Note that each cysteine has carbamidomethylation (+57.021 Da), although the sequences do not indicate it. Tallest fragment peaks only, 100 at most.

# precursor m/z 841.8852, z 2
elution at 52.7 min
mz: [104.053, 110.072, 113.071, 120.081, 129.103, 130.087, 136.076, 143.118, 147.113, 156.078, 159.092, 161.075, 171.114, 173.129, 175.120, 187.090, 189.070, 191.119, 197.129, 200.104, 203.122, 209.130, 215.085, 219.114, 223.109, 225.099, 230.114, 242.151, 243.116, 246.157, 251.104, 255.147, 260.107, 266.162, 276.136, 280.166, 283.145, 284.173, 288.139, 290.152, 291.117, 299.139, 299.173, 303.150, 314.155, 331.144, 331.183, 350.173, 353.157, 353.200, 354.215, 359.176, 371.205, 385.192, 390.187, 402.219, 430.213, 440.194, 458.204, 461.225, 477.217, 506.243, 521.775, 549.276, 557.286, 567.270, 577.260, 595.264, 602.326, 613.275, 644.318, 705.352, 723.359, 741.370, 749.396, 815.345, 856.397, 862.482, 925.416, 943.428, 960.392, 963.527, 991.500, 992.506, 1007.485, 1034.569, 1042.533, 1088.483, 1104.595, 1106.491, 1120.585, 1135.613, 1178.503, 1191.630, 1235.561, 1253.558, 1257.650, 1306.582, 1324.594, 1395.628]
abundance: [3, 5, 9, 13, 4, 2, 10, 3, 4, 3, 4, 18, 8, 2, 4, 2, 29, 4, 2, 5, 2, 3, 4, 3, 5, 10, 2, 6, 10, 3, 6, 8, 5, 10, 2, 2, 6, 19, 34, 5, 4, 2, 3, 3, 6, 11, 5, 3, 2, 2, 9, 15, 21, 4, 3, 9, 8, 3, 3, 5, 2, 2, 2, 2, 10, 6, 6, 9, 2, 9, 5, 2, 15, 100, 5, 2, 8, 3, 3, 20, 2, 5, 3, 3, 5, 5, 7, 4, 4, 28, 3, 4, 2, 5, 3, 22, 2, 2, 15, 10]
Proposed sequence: GMVAAFYSDPSWSHK
Conf.: 0.99
Modified residues: none | Precursor mass error: -0.0 ppm | Matched intensity: 69% | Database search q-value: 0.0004 | Taxon: Zalophus californianus | Observed mass: 1681.756 Da | Order not shown by the fragments: G1-M2
Peak annotations: immonium M 104.053; immonium H 110.072; immonium F 120.081; y1-H2O 129.103; y1-NH3 130.087; immonium Y 136.076; VA-CO internal 143.118; y1 147.113; immonium W 159.092; a2 161.075; VA internal 171.114; b2 189.070; AF-CO internal 191.119; AF internal 219.114; YS-CO internal 223.109; SH internal 225.099; VAA internal 242.151; YS internal 251.104; y2-H2O 266.162; y2 284.173; b3 288.139; AAF internal 290.152; a4 331.183; b4 359.176; y3 371.205; a5 402.219; b5 430.213; PSWS internal 458.204; y4 557.286; PSWSH internal 595.264; y5 644.318; y6-H2O 723.359; y6 741.370; y7 856.397; y8-H2O 925.416; y8 943.428; y9-H2O 1088.483; y9 1106.491; y10-H2O 1235.561; y10 1253.558; y11-H2O 1306.582; y11 1324.594; y12 1395.628

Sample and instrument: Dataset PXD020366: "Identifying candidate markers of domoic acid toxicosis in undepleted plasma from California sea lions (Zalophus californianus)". The sample is from Zalophus californianus. Experimental condition: material: plasma, undepleted. Protease: trypsin. Source instrument: Orbitrap Fusion Lumos.